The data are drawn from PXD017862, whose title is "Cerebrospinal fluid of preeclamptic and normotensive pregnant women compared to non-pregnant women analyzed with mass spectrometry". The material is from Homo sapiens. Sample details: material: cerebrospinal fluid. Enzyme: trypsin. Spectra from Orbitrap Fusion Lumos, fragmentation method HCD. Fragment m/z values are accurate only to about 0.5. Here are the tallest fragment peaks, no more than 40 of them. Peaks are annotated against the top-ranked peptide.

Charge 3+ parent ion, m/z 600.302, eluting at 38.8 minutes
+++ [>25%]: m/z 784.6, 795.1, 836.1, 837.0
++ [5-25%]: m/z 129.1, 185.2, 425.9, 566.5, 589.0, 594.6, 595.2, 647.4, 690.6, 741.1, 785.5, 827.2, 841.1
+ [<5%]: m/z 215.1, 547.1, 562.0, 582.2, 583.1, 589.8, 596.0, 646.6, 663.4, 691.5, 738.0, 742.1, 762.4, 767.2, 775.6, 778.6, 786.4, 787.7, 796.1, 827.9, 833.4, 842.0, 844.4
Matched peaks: 547.1 [y9²⁺], 690.6 [y12²⁺ +SSL], 741.1 [y13²⁺ +T], 784.6 [y14²⁺ +S], 836.1 [y15²⁺ +C], 762.4 [y6-NH3]
Assignment: KCSTSSLLEACTFRRP - 99%
PTMs: none
Elemental formula: C75H127N23O24S2
Bonds covered: 5 of 15
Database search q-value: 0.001
Protein match: Serotransferrin (TF, P02787)
Protein positions: 683-698
Protein's organism: Homo sapiens
Order not fixed by the main ion series: S5-L7, L8-P16